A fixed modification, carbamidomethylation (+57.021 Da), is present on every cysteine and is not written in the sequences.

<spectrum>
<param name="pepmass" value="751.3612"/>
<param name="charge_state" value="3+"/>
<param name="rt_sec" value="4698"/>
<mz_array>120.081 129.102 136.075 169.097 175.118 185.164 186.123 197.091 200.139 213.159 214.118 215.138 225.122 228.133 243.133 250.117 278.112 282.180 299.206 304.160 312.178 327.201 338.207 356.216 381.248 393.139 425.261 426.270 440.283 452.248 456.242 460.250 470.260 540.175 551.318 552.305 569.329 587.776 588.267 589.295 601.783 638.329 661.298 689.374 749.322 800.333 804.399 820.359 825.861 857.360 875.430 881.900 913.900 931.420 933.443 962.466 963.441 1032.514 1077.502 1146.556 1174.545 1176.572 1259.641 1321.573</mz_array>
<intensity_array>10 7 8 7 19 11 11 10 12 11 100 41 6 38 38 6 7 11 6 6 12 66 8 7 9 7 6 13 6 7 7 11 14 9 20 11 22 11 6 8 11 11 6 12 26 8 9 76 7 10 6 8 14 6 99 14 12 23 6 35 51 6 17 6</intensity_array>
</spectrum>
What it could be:
1. VNIVINYDM[Oxidation]PDSADTYLHR - 0.99
Modifications: oxidation on M9
Calculated monoisotopic mass: 2251.0579 Da
Precursor mass error: +1.7 ppm
Matched intensity: 41%
Bond coverage: 15 of 18
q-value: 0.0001
Precursor neutral mass: 2251.062 Da
Peak labels: 175.12 (y1), 312.18 (y2), 425.26 (y3), 689.37 (y5), 804.40 (y6), 875.43 (y7), 962.47 (y8), 1077.50 (y9), 1174.55 (y10), 587.78 (y10^2+), 1321.57 (y11), 661.30 (y11^2+), 800.33 (y13^2+), 857.36 (y14^2+), 913.90 (y15^2+), 963.44 (y16^2+), 214.12 (b2), 327.20 (b3), 426.27 (b4), 881.90 (y15-64^2+), 197.09 (b2-17), 186.12 (a2), 299.21 (a3), 393.14 (internal NYD), 440.28 (internal NIVI), 540.18 (internal NYDM[Oxidation]), 136.08 (immonium Y)

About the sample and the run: The sample was sourced from Marchantia polymorpha. Conditions of this sample: run type: fraction series; material: thallus with rhizoids; pooled conditions: Tak-1, Tak-2, Mpfer-1, Mpmri-1; extract: strong cation exchange fractionation; fraction: SCX fraction 6. The sample was digested using trypsin. These are HCD spectra acquired on Q Exactive Plus.